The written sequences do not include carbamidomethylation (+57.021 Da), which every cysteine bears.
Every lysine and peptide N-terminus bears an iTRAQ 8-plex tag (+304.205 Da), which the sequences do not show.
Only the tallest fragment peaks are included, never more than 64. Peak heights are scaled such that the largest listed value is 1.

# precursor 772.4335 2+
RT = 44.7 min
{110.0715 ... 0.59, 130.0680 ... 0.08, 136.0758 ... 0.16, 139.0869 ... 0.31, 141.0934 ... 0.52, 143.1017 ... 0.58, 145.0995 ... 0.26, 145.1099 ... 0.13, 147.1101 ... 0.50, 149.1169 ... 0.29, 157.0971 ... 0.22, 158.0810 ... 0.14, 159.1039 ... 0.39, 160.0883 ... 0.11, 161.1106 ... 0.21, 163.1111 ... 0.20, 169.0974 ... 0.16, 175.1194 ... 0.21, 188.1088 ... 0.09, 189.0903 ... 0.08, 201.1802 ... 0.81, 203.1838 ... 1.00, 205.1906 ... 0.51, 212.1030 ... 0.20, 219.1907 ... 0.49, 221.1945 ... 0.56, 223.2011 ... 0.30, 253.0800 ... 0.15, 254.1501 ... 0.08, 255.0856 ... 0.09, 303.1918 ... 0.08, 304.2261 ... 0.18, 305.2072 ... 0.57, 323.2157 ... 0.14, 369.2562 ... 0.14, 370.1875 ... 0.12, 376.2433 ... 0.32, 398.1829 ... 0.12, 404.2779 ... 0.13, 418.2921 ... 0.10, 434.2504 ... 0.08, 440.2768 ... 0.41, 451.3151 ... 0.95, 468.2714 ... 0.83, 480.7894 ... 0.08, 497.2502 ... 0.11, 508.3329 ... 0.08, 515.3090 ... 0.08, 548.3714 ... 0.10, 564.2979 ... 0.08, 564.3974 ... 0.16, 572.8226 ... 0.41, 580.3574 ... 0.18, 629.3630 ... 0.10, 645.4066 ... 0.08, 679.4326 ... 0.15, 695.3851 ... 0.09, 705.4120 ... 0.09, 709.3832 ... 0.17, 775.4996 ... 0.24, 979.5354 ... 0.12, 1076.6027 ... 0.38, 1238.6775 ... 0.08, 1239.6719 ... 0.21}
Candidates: {"YPGGWVEK": 0.98}
Calculated monoisotopic mass: 1542.8656 Da; Precursor mass error: -8.5 ppm; Share of listed intensity explained: 19%; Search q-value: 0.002; Precursor neutral mass: 1542.852 Da; Order taken from the database: G3-W5
Explained peaks:
Imm-Y 136.0758
a1 440.2768
y1 451.3151
b1 468.2714
y2 580.3574
y3 679.4326
y6 979.5354
y7 1076.6027

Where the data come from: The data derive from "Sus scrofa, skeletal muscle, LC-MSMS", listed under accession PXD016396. Sample species: Sus scrofa domesticus. The sample was digested using trypsin. Mass spectrometer Orbitrap Fusion, fragmentation HCD.